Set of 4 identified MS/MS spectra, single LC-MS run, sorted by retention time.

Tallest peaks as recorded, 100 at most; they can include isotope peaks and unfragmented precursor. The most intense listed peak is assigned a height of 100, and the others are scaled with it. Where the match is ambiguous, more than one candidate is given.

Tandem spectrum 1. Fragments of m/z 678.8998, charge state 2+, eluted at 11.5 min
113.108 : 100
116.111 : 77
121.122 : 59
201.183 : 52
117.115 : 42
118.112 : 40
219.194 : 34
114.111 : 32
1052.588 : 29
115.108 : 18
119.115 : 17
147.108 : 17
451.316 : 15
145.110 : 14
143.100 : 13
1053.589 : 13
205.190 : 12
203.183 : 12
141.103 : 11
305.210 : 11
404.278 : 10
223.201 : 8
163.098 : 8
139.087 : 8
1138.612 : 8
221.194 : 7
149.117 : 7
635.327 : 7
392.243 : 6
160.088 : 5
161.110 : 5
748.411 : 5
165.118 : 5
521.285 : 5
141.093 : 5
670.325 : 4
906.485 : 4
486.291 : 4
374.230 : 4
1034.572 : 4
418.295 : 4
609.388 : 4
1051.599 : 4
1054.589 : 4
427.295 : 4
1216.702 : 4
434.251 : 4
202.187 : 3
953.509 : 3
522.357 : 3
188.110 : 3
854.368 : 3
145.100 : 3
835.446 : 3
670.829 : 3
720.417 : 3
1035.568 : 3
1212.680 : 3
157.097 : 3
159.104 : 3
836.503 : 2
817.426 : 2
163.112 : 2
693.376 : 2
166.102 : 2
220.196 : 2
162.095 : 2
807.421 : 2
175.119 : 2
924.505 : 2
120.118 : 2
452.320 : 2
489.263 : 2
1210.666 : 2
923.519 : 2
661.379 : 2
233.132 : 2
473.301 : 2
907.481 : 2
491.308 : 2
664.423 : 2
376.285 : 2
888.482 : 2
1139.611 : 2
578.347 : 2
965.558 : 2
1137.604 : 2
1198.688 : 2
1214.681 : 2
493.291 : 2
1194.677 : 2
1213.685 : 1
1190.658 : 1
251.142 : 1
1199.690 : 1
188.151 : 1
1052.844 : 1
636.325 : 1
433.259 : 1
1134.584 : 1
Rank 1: (itraq8)-SENLSAK(itraq8)
Reliability: fairly high
Modified residues: an iTRAQ 8-plex tag on the N-terminus and an iTRAQ 8-plex tag on K7; Precursor error: -1.4 ppm; Share of listed intensity explained: 54%; Bond coverage: 6 of 6; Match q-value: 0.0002; Taxon: Acanthochromis polyacanthus; Observed mass: 1355.785 Da; Order not shown by the fragments: none
Annotated peaks: 451.316 -> y1 +K(itraq8) | 522.357 -> y2 +A | 609.388 -> y3 +S | 836.503 -> y5 +NL | 965.558 -> y6 +E | 392.243 -> b1 +(itraq8)-S | 521.285 -> b2 +E | 635.327 -> b3 +N | 748.411 -> b4 +L | 835.446 -> b5 +S | 906.485 -> b6 +A | 817.426 -> b5-H2O | 888.482 -> b6-H2O | 493.291 -> a2 | 720.417 -> a4 | 305.210 -> whole tag | 113.108 -> reporter ion | 114.111 -> reporter ion | 115.108 -> reporter ion | 116.111 -> reporter ion | 117.115 -> reporter ion | 118.112 -> reporter ion | 119.115 -> reporter ion | 120.118 -> reporter ion | 121.122 -> reporter ion | 452.320 -> y1 isotope | 636.325 -> b3 isotope | 907.481 -> b6 isotope

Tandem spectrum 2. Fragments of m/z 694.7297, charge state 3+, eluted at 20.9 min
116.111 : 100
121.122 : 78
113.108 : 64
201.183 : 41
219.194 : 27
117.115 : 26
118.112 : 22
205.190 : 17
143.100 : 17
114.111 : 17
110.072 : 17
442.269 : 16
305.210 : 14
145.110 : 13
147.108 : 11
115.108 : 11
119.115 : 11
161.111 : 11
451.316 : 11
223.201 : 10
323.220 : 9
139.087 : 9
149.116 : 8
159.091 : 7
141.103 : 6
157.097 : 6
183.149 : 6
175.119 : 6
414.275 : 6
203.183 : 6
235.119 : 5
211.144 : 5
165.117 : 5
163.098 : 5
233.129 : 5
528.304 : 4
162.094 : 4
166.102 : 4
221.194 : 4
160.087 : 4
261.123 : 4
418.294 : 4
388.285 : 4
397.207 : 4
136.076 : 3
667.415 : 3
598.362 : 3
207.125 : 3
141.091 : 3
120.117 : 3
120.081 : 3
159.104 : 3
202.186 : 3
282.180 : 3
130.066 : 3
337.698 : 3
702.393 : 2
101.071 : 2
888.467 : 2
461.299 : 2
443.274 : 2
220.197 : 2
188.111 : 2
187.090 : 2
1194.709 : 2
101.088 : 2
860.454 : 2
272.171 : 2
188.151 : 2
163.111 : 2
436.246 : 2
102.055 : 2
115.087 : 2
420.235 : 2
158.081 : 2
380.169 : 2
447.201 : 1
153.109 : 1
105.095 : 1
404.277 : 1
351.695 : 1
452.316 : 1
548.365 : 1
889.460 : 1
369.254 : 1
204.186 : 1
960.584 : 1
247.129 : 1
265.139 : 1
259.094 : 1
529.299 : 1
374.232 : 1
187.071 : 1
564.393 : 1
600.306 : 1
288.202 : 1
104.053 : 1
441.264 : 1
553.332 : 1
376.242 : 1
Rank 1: (itraq8)-HPYWPHK(itraq8)PIADL
Reliability: high
Modified residues: an iTRAQ 8-plex tag on the N-terminus and an iTRAQ 8-plex tag on K7; Precursor error: +0.0 ppm; Share of listed intensity explained: 54%; Bond coverage: 6 of 11; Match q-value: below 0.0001; Observed mass: 2081.167 Da; Order not shown by the fragments: P2-Y3, P5-H6, P8-A10, D11-L12
Annotated peaks: 247.129 -> y2 +DL | 528.304 -> y5 +PIA | 960.584 -> y6 +K(itraq8) | 1194.709 -> y8 +PH | 442.269 -> b1 +(itraq8)-H | 702.393 -> b3 +PY | 351.695 -> b3++ | 888.467 -> b4 +W | 414.275 -> a1 | 110.072 -> immonium H | 136.076 -> immonium Y | 159.091 -> immonium W | 305.210 -> whole tag | 113.108 -> reporter ion | 114.111 -> reporter ion | 115.108 -> reporter ion | 116.111 -> reporter ion | 117.115 -> reporter ion | 118.112 -> reporter ion | 119.115 -> reporter ion | 120.117 -> reporter ion | 121.122 -> reporter ion | 443.274 -> b1 isotope

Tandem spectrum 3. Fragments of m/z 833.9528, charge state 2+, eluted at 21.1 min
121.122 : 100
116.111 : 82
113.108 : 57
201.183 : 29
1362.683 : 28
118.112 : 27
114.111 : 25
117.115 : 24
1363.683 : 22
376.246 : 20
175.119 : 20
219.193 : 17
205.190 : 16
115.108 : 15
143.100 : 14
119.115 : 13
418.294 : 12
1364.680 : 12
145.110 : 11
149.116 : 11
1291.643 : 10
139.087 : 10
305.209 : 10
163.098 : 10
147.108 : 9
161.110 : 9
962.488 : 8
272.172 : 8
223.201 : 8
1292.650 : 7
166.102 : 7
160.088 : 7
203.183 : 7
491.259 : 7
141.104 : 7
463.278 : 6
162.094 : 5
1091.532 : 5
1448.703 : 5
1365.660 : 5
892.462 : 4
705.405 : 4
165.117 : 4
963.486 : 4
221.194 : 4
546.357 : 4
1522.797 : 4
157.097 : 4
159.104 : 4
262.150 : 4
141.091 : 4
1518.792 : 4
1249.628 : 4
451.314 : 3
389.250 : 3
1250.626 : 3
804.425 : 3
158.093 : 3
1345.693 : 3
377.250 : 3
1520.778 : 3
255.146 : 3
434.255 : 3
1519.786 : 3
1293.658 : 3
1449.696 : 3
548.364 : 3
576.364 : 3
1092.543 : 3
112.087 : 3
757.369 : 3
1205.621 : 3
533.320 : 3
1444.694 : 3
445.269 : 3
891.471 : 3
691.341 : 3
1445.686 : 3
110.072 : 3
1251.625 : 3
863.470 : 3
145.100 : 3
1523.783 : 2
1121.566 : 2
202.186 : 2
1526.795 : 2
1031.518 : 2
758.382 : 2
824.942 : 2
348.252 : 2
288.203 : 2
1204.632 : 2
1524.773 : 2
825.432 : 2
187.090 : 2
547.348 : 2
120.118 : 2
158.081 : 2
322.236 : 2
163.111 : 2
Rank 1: (itraq8)-ASLEGTLAETQSR
Reliability: high
Modified residues: an iTRAQ 8-plex tag on the N-terminus; Precursor error: +4.2 ppm; Share of listed intensity explained: 55%; Bond coverage: 9 of 12; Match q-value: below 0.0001; Observed mass: 1665.891 Da; Order not shown by the fragments: G5-T6, A8-E9, T10-Q11
Annotated peaks: 175.119 -> y1 +R | 262.150 -> y2 +S | 491.259 -> y4 +TQ | 691.341 -> y6 +AE | 804.425 -> y7 +L | 962.488 -> y9 +GT | 1091.532 -> y10 +E | 1204.632 -> y11 +L | 1291.643 -> y12 +S | 376.246 -> b1 +(itraq8)-A | 463.278 -> b2 +S | 576.364 -> b3 +L | 705.405 -> b4 +E | 863.470 -> b6 +GT | 158.093 -> y1-NH3 | 445.269 -> b2-H2O | 348.252 -> a1 | 548.364 -> a3 | 824.942 -> parent-H2O++ | 825.432 -> parent-NH3++ | 112.087 -> immonium R-NH3 | 113.108 -> reporter ion | 114.111 -> reporter ion | 115.108 -> reporter ion | 116.111 -> reporter ion | 117.115 -> reporter ion | 118.112 -> reporter ion | 119.115 -> reporter ion | 120.118 -> reporter ion | 121.122 -> reporter ion | 377.250 -> b1 isotope | 963.486 -> y9 isotope | 1092.543 -> y10 isotope | 1292.650 -> y12 isotope | 1293.658 -> y12 2nd isotope

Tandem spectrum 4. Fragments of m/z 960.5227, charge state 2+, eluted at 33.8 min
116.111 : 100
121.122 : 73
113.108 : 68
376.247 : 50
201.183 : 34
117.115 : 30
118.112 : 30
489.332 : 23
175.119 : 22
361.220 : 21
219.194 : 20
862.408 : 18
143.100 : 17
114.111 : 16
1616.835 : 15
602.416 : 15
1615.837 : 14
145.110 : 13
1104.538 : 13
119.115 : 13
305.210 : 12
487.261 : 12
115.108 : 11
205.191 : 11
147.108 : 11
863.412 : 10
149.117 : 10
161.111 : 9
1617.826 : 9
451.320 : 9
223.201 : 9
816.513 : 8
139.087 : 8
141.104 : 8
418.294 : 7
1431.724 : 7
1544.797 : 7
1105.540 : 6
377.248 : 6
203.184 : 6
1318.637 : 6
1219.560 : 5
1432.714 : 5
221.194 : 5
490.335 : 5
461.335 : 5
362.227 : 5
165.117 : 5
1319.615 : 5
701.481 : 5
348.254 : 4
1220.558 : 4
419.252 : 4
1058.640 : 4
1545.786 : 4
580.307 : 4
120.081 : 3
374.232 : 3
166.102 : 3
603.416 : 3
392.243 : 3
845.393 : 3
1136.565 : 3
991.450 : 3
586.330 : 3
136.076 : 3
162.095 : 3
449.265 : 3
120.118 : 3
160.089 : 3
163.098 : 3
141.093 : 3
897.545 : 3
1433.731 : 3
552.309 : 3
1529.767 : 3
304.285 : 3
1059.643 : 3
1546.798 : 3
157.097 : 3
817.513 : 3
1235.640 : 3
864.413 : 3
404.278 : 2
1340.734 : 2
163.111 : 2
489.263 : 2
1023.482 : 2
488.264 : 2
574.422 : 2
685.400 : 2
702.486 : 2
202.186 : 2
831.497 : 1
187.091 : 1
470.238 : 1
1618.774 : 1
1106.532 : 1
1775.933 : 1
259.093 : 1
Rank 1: (itraq8)-SGMWQELVVVPTNR
Reliability: fairly high
Modified residues: an iTRAQ 8-plex tag on the N-terminus; Precursor error: +3.5 ppm; Share of listed intensity explained: 43%; Bond coverage: 9 of 13; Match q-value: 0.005; Taxon: Acanthochromis polyacanthus; Observed mass: 1919.031 Da; Order not shown by the fragments: W4-E6, P11-N13
Annotated peaks: 175.119 -> y1 +R | 487.261 -> y4 +PTN | 586.330 -> y5 +V | 685.400 -> y6 +V | 897.545 -> y8 +LV | 1340.734 -> y11 +WQE | 392.243 -> b1 +(itraq8)-S | 449.265 -> b2 +G | 580.307 -> b3 +M | 1023.482 -> b6 +WQE | 1136.565 -> b7 +L | 1235.640 -> b8 +V | 470.238 -> y4-NH3 | 552.309 -> a3 | 113.108 -> reporter ion | 114.111 -> reporter ion | 115.108 -> reporter ion | 116.111 -> reporter ion | 117.115 -> reporter ion | 118.112 -> reporter ion | 119.115 -> reporter ion | 120.118 -> reporter ion | 121.122 -> reporter ion | 488.264 -> y4 isotope
Likely interfering peptide: (itraq8)-AILVDLEPGTMDSVR, charge 2, m/z 960.52; its peaks: 361.220 -> y3 | 489.332 -> b2 | 602.416 -> b3 | 816.513 -> b5 | 862.408 -> y8 | 991.450 -> y9 | 1058.640 -> b7 | 1104.538 -> y10 | 1219.560 -> y11 | 1318.637 -> y12 | 1431.724 -> y13 | 1544.797 -> y14

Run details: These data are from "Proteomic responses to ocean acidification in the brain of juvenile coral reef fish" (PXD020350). Biological source: Acanthochromis polyacanthus. Sample conditions: material: whole brain; time: juvenile, 5 weeks old; extract: protein, tryptic peptides, SCX fractionated; mixed channels: control and elevated CO2 (short-term, long-term, inter-generational) for sensitive and tolerant parental phenotypes. The digesting enzyme was trypsin. Measured on Q Exactive HF.